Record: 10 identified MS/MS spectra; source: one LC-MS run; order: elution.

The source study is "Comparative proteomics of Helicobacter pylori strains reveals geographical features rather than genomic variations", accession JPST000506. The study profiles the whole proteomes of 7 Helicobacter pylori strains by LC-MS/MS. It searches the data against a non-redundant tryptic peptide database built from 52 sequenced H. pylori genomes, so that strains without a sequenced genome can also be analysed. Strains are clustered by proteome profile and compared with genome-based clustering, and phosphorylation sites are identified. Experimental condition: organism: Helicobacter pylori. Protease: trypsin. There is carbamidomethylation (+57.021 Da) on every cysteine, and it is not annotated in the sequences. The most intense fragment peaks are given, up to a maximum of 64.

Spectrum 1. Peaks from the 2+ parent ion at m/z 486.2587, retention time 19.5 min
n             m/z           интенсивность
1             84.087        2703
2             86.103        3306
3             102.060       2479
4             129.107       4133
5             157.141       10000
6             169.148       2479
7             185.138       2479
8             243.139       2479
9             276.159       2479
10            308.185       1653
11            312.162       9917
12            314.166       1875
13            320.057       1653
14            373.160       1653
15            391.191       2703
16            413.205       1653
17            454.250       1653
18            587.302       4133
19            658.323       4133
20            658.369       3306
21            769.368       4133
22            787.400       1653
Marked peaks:
157.14  a(2)
276.16  y(2)
312.16  int PVD
314.17  b(3)
373.16  y(3)-18
391.19  y(3)
587.30  y(5)
658.32  y(6)
769.37  y(7)-18
787.40  y(7)
Best candidate: ALEAPVDEK, 99%

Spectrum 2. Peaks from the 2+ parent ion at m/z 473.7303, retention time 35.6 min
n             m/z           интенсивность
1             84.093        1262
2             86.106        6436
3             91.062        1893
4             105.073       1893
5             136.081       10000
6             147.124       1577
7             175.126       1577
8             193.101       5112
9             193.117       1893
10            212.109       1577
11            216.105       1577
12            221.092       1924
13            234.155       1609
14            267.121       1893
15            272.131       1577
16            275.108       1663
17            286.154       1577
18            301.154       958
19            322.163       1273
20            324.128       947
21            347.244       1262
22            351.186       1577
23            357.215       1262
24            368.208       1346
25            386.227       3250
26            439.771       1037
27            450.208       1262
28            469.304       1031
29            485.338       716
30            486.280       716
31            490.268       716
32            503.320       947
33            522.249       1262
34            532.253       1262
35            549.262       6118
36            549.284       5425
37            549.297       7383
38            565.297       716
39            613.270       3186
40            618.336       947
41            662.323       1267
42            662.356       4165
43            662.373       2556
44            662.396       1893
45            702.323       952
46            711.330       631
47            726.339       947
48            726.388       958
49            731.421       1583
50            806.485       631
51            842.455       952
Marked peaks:
193.10  a(2)
221.09  b(2)
322.16  y(2)
450.21  y(3)
613.27  y(4)
662.36  y(5)-64
726.34  y(5)
Best candidate: GYIYQM[Oxidation]R, 90%

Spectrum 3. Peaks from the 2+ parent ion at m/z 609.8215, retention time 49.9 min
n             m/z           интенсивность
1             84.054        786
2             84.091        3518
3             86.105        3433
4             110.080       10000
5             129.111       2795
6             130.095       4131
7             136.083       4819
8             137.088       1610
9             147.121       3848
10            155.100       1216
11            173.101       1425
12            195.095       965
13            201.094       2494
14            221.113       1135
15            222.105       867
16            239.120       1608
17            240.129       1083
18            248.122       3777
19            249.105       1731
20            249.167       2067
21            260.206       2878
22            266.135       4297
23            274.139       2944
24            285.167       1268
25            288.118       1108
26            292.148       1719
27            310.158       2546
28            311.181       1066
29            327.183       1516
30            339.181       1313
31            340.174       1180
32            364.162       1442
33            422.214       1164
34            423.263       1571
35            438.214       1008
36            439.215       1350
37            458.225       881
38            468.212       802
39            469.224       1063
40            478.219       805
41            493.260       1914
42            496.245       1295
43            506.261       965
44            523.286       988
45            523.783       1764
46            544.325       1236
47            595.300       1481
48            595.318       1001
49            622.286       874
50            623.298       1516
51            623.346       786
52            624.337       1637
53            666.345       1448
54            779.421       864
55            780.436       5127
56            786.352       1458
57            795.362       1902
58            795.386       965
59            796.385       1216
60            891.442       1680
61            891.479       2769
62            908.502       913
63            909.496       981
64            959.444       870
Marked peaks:
423.26  y(3)
458.23  y(8)-17(2+)
595.30  b(6)
624.34  y(5)
796.39  b(8)
891.44  b(9)-18
Best candidate: KTGHGNSNLYK, 90%

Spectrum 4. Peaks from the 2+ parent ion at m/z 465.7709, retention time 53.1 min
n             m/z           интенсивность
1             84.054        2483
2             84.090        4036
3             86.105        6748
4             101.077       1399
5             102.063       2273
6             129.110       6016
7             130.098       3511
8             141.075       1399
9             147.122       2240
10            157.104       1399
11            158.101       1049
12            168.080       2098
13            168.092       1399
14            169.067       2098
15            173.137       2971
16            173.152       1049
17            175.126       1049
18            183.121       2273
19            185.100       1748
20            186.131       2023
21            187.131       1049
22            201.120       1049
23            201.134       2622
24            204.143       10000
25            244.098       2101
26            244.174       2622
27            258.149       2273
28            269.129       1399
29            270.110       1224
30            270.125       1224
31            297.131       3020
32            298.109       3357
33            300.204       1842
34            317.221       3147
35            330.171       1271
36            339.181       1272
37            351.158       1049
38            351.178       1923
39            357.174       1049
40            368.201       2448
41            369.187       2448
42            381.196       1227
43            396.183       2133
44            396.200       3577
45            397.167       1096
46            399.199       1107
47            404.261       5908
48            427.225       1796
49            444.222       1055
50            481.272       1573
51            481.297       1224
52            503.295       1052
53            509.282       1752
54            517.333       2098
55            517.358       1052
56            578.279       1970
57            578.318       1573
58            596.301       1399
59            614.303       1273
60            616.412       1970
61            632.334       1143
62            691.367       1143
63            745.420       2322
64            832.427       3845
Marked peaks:
168.08  b(2)-18
169.07  b(2)-17
258.15  int SIG
297.13  b(3)-18
298.11  b(3)-17
317.22  y(3)
396.18  b(4)-18
397.17  b(4)-17
404.26  y(4)
509.28  b(5)-18
517.33  y(5)
596.30  b(6)-18
614.30  b(6)
616.41  y(6)
745.42  y(7)
Best candidate: QGEVISIGK, 99%

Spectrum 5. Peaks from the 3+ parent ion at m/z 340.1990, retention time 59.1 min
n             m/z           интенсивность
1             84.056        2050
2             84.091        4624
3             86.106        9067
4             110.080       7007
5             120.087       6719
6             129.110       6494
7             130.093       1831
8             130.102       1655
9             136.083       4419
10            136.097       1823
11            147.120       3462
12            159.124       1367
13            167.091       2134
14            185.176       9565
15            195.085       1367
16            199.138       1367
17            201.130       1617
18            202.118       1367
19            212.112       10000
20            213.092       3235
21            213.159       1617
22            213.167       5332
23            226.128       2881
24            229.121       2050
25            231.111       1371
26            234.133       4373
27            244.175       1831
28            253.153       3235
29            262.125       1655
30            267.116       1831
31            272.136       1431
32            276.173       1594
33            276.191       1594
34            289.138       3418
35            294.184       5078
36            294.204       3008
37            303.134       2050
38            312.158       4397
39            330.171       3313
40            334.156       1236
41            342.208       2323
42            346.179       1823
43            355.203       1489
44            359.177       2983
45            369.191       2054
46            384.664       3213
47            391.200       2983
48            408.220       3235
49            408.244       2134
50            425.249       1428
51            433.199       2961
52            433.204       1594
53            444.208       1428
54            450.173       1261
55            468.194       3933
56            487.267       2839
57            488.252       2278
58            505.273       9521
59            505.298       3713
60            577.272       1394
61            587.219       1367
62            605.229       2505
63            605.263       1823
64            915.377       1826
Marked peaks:
213.16  b(2)
276.17  y(2)-18
294.18  y(2)
330.17  y(6)-18(2+)
342.21  b(3)
391.20  y(3)-17
408.22  y(3)
425.25  b(4)-18
487.27  y(4)-18
488.25  y(4)-17
505.27  y(4)
Best candidate: IVETAPNFK, 99%

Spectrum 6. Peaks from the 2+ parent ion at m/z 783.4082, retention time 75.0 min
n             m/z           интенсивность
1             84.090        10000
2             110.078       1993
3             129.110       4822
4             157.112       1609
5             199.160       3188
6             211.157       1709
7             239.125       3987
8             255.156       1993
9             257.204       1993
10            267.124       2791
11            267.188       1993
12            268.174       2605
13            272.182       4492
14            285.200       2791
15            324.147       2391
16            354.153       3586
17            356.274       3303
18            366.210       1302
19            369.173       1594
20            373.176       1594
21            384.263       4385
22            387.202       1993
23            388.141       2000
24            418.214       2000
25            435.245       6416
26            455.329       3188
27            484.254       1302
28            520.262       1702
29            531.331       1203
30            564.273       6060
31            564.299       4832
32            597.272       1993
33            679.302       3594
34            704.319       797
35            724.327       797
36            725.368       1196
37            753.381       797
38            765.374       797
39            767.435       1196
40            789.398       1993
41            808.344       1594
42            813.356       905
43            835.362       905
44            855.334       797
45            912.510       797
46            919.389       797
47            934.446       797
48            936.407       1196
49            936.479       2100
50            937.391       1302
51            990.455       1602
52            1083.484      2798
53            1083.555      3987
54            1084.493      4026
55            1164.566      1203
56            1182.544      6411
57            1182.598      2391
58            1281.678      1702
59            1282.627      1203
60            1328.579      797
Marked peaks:
157.11  y(1)-18
255.16  y(2)-17
257.20  a(3)
267.19  b(3)-18
268.17  b(3)-17
272.18  y(2)
285.20  b(3)
373.18  int KED
384.26  b(4)
418.21  y(3)-17
435.25  y(3)
564.27  y(4)
679.30  y(5)
808.34  y(6)
919.39  y(7)-17
936.41  y(7)
1083.48  y(8)
1164.57  y(9)-18
1182.60  y(9)
1281.68  y(10)
Best candidate: KGVVVFKEDEYPR, 90%

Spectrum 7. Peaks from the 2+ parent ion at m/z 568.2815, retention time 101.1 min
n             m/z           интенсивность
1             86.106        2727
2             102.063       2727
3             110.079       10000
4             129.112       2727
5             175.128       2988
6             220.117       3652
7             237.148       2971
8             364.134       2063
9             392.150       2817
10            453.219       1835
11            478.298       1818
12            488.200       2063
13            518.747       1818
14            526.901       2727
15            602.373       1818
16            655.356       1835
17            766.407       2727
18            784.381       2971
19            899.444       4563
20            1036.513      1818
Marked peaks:
129.11  R immonium
392.15  int DEF
518.75  y(8)(2+)
655.36  y(5)
766.41  y(6)-18
784.38  y(6)
899.44  y(7)
1036.51  y(8)
Best candidate: VHDEFVFSR, 99%

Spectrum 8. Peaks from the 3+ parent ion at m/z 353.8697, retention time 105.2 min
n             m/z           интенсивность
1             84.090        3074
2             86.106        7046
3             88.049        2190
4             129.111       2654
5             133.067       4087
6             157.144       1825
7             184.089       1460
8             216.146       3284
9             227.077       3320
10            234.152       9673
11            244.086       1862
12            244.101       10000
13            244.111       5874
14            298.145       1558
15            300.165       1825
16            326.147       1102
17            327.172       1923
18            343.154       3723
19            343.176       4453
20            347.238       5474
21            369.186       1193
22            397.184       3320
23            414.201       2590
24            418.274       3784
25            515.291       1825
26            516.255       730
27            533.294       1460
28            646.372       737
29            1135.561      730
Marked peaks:
234.15  y(2)
244.09  b(2)
326.15  b(3)-17
343.15  b(3)
347.24  y(3)
397.18  b(4)-17
414.20  b(4)
418.27  y(4)
515.29  y(5)-18
516.26  y(5)-17
533.29  y(5)
646.37  y(6)
Best candidate: DQVALDALSK, 99%

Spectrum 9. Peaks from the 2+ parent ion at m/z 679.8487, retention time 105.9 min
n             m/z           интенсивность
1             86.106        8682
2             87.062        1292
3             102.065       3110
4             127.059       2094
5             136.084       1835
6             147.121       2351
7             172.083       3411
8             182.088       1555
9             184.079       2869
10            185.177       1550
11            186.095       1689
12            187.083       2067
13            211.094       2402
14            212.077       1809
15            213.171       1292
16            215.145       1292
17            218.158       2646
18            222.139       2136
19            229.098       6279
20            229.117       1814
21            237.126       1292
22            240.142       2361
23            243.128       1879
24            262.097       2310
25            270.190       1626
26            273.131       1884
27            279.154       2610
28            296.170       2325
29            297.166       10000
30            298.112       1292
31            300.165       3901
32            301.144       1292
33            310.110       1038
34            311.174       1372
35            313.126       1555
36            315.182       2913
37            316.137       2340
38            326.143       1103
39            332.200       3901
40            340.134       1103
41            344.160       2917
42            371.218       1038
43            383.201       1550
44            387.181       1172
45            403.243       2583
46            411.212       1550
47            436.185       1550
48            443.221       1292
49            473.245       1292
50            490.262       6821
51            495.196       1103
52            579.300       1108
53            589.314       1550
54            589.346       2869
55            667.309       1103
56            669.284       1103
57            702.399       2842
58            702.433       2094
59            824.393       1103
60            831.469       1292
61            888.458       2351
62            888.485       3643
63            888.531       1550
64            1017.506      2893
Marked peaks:
147.12  y(1)
211.09  b(3)-18
212.08  b(3)-17
218.16  y(2)
229.10  b(3)
300.17  int GLE
315.18  y(3)-17
332.20  y(3)
344.16  int SANA
403.24  y(4)
473.25  y(5)-17
490.26  y(5)
589.35  y(6)
702.40  y(7)
831.47  y(8)
888.49  y(9)
1017.51  y(10)
Best candidate: GNGLEGELVSANAK, 99%

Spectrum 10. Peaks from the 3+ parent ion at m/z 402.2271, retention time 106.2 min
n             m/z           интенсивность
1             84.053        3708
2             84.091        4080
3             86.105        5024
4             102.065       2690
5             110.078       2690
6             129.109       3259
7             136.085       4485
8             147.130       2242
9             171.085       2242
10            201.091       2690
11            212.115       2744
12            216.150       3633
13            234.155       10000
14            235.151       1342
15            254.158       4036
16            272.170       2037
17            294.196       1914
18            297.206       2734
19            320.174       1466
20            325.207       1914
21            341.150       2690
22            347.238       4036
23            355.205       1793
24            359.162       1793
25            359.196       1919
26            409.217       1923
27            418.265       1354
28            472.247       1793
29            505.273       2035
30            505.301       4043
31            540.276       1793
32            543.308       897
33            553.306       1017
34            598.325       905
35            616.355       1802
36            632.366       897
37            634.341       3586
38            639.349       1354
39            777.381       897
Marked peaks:
234.16  y(2)
254.16  b(3)-18
272.17  b(3)
347.24  y(3)
359.16  int GTAE
359.20  int SAIS
418.27  y(4)
472.25  b(5)
505.30  y(5)
553.31  b(6)-18
616.36  y(6)-18
634.34  y(6)
Best candidate: IGTAEVESAISK, 99%